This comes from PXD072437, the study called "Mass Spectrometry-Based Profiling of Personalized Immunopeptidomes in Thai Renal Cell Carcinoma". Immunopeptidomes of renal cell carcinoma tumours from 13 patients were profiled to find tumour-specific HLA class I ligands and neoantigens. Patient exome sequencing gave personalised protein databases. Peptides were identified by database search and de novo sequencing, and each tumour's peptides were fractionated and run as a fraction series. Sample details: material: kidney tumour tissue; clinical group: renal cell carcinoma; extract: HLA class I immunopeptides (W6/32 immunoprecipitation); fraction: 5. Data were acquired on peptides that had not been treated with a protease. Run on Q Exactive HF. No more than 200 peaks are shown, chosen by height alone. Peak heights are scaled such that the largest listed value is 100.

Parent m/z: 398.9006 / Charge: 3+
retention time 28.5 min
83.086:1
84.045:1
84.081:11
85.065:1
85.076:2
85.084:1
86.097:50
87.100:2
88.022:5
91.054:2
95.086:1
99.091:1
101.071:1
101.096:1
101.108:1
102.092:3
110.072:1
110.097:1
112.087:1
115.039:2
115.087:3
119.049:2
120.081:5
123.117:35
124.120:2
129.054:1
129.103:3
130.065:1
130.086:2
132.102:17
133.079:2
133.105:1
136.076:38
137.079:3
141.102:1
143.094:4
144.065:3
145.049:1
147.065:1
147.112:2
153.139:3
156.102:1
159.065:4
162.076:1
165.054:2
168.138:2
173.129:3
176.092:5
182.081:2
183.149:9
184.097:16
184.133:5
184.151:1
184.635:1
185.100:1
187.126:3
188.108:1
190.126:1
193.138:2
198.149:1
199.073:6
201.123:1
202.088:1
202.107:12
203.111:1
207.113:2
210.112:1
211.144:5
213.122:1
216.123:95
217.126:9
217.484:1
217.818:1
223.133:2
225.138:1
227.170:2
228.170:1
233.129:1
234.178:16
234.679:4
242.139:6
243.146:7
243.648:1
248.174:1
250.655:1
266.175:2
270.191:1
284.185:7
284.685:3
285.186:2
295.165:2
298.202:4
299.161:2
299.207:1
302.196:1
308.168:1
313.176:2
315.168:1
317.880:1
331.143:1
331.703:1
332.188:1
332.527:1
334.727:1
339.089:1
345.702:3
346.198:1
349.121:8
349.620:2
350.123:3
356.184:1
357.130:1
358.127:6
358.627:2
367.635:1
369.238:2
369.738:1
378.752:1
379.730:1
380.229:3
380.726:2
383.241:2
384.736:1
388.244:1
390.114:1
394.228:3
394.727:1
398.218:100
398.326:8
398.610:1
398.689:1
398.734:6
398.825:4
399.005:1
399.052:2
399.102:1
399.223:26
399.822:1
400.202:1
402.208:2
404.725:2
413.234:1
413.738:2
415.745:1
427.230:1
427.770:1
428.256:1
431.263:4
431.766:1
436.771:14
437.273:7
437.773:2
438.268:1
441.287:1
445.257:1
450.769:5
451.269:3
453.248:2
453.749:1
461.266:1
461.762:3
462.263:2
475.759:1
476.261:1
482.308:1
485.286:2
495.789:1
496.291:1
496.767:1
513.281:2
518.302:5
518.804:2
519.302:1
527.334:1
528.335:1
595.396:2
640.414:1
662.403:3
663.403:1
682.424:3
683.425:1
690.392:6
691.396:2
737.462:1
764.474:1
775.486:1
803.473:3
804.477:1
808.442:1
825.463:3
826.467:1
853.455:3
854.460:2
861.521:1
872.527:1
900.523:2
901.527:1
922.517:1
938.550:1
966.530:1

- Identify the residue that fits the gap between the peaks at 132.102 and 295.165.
  A difference of 163.063 is observed; it matches tyrosine (Y), residue mass 163.063.

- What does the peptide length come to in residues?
  9 residues in total.

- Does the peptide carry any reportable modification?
  Negative.

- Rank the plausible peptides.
  RIKEYPLYI
Posterior probability: 85%
Other possibilities: something else (confidence 15%)

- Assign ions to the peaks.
  132.102 = y1, 295.165 = y2, 270.191 = b2, 527.334 = b4, 690.392 = b5, 345.702 = b5 2+, 394.228 = b6 2+, 900.523 = b7, 450.769 = b7 2+, 662.403 = a5, 84.045 = imm E-H2O, 84.081 = imm K-NH3, 86.097 = imm L/I, 101.108 = imm K, 112.087 = imm R-NH3, 136.076 = imm Y, 85.084 = imm K-NH3 13C, 87.100 = imm L/I 13C, 133.105 = y1 13C, 137.079 = imm Y 13C, 394.727 = b6 2+ 13C, 451.269 = b7 2+ 13C, 528.335 = b4 13C, 663.403 = a5 13C, 691.396 = b5 13C, 901.527 = b7 13C

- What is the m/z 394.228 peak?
  m/z 394.228 is labelled b6 2+, which refers to the first 6 residues (RIKEYP), charge 2+.

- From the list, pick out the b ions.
  b2, b4, b5, b6 and b7.

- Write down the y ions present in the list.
  y1 and y2.

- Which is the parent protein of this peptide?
  FERM domain-containing protein 4A (FRMD4A, Q9P2Q2), residues 833 to 841.